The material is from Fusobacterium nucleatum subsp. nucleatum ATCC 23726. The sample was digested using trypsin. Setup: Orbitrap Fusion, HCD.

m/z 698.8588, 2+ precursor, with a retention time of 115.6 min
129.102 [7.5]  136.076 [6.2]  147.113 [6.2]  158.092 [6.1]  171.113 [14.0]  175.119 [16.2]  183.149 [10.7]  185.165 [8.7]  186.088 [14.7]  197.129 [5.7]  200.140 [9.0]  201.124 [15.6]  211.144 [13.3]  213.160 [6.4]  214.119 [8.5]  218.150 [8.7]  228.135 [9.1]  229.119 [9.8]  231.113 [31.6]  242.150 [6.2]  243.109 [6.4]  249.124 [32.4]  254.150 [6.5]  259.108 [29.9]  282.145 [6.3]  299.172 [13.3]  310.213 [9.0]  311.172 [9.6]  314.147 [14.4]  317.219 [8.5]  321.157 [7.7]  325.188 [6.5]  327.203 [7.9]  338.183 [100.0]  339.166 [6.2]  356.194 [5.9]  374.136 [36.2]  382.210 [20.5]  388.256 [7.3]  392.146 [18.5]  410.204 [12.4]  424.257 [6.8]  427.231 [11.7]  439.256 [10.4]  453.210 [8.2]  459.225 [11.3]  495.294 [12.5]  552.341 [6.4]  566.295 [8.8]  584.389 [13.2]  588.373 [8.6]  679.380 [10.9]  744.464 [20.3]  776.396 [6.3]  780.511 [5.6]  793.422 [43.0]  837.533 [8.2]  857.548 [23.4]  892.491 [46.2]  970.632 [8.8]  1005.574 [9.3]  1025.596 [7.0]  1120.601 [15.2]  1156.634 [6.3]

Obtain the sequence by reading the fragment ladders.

Neutral mass 1395.703 Da (precursor m/z 698.8588, 2+).

In the y series, reading runs from the C-terminus and begins at water plus a proton (19.018):
y1 175.119: +156.101 = R
y2 338.183: +163.064 = Y
y3 453.210: +115.027 = D
y4 566.295: +113.085 = L/I
y5 679.380: +113.085 = L/I
y6 793.422: +114.042 = N
y7 892.491: +99.069 = V
y8 1005.574: +113.083 = L/I
y9 1120.601: +115.027 = D
Remaining mass between the last y ion and MH+: 276.11 = a gap, perhaps E + F

Partial sequence: [276.11]DLVNLLDYR. Leu and Ile weigh the same, so both are written L.

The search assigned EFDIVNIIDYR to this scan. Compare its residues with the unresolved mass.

276.11 Da is EF, whose residues add up to 276.111.
Calculated mass 1395.703 Da; observed 1395.703 Da.

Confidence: 99%
Annotated peaks: y2 (338.18), y7 (892.49), y6 (793.42), b3-H2O (374.14), a2 (249.12), b2-H2O (259.11), b3 (392.15), y1 (175.12), DI-CO internal (201.12), y9 (1120.60), y5 (679.38), DI internal (229.12), y8 (1005.57), NI internal (228.14), NI-CO internal (200.14), y4 (566.30), IV-CO internal (185.17), VN internal (214.12), y3 (453.21), IVN internal (327.20), y2-NH3 (321.16), IV internal (213.16), y6-NH3 (776.40), Y immonium (136.08), y1-NH3 (158.09)
Probably co-isolated: LGANAILGVSLAVAK (2+), giving y1 (147.11), b2 (171.11), y2 (218.15), b3 (242.15), y3 (317.22), b4 (356.19), y4 (388.26), b5 (427.23), y6 (588.37), y8 (744.46), y9 (857.55), y10 (970.63)